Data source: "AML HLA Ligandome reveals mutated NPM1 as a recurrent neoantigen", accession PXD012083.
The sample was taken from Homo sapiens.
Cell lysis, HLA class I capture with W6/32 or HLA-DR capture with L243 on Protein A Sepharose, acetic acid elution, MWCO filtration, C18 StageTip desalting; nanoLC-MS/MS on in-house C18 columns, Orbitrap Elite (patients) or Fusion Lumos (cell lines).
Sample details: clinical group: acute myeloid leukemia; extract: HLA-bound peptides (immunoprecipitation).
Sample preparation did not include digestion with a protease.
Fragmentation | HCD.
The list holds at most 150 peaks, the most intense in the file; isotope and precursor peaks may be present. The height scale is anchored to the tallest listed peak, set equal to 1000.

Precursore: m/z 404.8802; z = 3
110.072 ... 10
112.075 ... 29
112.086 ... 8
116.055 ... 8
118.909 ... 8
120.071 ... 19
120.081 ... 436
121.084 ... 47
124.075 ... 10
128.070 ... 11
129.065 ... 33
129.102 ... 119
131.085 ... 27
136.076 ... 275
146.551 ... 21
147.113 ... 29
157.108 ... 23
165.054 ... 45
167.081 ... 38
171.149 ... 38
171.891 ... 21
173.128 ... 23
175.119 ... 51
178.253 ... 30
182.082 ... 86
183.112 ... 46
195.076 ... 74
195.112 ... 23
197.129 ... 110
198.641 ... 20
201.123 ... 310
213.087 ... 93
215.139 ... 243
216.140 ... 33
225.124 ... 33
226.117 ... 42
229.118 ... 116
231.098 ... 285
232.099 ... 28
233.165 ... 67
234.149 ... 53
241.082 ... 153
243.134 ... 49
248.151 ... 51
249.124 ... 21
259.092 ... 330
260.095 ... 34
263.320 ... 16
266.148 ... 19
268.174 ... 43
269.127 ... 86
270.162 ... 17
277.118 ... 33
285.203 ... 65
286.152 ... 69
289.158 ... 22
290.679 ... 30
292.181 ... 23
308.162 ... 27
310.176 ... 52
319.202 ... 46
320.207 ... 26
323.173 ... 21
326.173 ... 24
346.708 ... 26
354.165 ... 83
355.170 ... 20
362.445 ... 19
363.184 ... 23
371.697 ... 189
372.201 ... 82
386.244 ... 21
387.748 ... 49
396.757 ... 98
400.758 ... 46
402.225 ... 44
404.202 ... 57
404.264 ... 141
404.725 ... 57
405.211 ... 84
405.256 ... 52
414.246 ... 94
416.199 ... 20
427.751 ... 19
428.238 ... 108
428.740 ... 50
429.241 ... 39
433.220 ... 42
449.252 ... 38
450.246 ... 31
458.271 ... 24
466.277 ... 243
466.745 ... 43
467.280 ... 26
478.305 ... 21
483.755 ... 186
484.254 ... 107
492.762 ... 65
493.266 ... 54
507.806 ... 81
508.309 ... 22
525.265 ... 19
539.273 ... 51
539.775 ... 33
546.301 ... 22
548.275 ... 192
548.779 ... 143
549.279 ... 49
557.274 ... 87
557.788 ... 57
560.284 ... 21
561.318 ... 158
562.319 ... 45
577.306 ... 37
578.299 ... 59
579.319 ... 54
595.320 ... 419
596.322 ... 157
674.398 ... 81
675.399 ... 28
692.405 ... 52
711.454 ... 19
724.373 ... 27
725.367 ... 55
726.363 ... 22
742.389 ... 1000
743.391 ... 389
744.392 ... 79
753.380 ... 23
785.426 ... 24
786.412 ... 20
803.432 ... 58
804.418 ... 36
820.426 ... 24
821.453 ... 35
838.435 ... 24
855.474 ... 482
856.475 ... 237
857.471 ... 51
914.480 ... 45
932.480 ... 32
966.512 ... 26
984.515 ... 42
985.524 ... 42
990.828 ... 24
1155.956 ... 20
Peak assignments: 182.082 (y1), 310.176 (y2), 466.277 (y3), 595.320 (y4), 742.389 (y5), 371.697 (y5 2+), 855.474 (y6), 428.238 (y6 2+), 984.515 (y7), 492.762 (y7 2+), 229.118 (b2), 449.252 (y3-NH3), 577.306 (y4-H2O), 289.158 (y4-H2O 2+), 724.373 (y5-H2O), 725.367 (y5-NH3), 363.184 (y5-NH3 2+), 966.512 (y7-H2O), 483.755 (y7-H2O 2+), 548.275 (y8-H2O 2+), 201.123 (a2), 215.139 (internal EL-CO), 225.124 (internal EL-H2O), 231.098 (internal EE-CO), 241.082 (internal EE-H2O), 243.134 (internal EL), 249.124 (internal FE-CO), 259.092 (internal EE), 277.118 (internal FE), 285.203 (internal RK), 286.152 (internal ER), 414.246 (internal ERK), 433.220 (internal FER), 546.301 (internal LFER), 561.318 (internal FERK), 112.086 (imm(R-NH3)), 120.081 (imm(F)), 136.076 (imm(Y)), 121.084 (imm(F) 13C), 216.140 (internal EL-CO 13C), 232.099 (internal EE-CO 13C), 260.095 (internal EE 13C), 372.201 (y5 2+ 13C), 428.740 (y6 2+ 13C), 429.241 (y6 2+ 13C2), 467.280 (y3 13C), 484.254 (y7-H2O 2+ 13C), 493.266 (y7 2+ 13C), 548.779 (y8-H2O 2+ 13C), 549.279 (y8-H2O 2+ 13C2), 562.319 (internal FERK 13C), 596.322 (y4 13C), 743.391 (y5 13C), 744.392 (y5 13C2), 856.475 (y6 13C), 985.524 (y7 13C)
Call: VEELFERKY
Confidence: confident
Competing matches: none close
Modifications: none
Molecular formula: C56H85N13O17
Calculated mass: 1211.6186 Da
Error: +0.1 ppm
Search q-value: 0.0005
Protein: General transcription factor II-I (GTF2I, P78347)
Residues: 365-373
Taxon: Homo sapiens
Order not shown by the fragments: V1-E2